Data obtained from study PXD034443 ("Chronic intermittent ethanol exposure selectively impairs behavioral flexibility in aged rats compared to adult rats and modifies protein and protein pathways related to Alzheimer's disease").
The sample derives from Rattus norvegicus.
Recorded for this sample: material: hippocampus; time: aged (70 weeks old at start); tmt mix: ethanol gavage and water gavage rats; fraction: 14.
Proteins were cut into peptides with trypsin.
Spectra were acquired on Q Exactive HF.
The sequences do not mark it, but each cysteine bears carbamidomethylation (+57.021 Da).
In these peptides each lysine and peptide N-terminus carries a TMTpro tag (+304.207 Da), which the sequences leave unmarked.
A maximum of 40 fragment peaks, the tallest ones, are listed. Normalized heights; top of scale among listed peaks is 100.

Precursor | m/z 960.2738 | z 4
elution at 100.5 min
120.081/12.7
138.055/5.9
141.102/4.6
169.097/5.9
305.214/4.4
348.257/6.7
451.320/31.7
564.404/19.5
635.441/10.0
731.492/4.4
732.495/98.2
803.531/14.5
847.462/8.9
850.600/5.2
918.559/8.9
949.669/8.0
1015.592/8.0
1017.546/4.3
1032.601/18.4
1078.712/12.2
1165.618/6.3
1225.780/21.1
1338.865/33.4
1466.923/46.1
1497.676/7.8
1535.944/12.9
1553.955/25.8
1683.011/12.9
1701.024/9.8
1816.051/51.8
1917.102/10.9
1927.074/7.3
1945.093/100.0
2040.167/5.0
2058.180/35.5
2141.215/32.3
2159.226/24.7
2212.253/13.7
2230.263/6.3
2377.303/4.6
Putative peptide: KIVEFLQSFDEITAM(ox)TGDGVNDAPALK
Conf.: near certain, 99%
Modifications: oxidation on M15; Molecular formula: C153[13C]21H280N34[15N]6O53S; Error: -0.8 ppm; Share of listed intensity explained: 93%; Cleavages seen: 21 of 26; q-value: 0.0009; Measured neutral mass: 3837.066 Da; Order taken from the database: K1-I2, T16-V20
Labelled peaks: 120.081 imm. F; 141.102 int AP-CO; 169.097 int AP; 305.214 tag ion; 451.320 y1; 564.404 y2; 635.441 y3; 732.495 y4; 803.531 y5; 850.600 b2; 918.559 y6; 949.669 b3; 1032.601 y7; 1078.712 b4; 1225.780 b5; 1338.865 b6; 1466.923 b7; 1535.944 b8-H2O; 1553.955 b8; 1683.011 b9-H2O; 1701.024 b9; 1816.051 b10; 1917.102 a11; 1927.074 b11-H2O; 1945.093 b11; 2040.167 b12-H2O; 2058.180 b12; 2141.215 b13-H2O; 2159.226 b13; 2212.253 b14-H2O; 2230.263 b14; 2377.303 b15